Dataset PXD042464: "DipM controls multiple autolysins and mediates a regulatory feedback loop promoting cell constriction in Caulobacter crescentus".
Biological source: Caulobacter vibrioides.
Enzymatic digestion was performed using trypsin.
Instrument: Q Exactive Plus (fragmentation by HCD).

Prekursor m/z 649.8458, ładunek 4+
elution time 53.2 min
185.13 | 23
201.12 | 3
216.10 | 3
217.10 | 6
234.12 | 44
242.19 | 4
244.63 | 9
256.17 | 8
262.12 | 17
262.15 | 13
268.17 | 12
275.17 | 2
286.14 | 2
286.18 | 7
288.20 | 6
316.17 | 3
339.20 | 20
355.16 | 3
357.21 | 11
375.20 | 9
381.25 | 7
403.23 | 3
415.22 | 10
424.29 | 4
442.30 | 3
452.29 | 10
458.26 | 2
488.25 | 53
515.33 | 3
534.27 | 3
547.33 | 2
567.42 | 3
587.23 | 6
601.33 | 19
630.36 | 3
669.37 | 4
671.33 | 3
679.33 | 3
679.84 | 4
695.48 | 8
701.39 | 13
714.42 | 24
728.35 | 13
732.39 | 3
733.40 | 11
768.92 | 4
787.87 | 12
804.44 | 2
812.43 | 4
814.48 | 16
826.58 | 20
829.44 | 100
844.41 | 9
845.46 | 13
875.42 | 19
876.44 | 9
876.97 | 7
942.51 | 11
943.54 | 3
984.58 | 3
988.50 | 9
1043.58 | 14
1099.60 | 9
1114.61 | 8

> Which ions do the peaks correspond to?
GAS internal at 216.10, b2 at 242.19, y4++ at 244.63, b7+++ at 256.17, y2 at 262.15, y4 at 488.25, b10++ at 547.33, y5 at 601.33, b12++ at 669.37, y6 at 714.42, b14++ at 733.40, b15++ at 768.92, b16++ at 812.43, y7 at 845.46

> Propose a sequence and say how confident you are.
KLPDKAIDVIDEAGASQMLLPESR, almost certain, 98%
Further peaks fit a co-eluting peptide: ALATLPSLDELR [z=2] - b2 at 185.13, y2 at 288.20, b4 at 357.21, y6 at 732.39, y7 at 829.44, y9 at 1043.58, y10 at 1114.61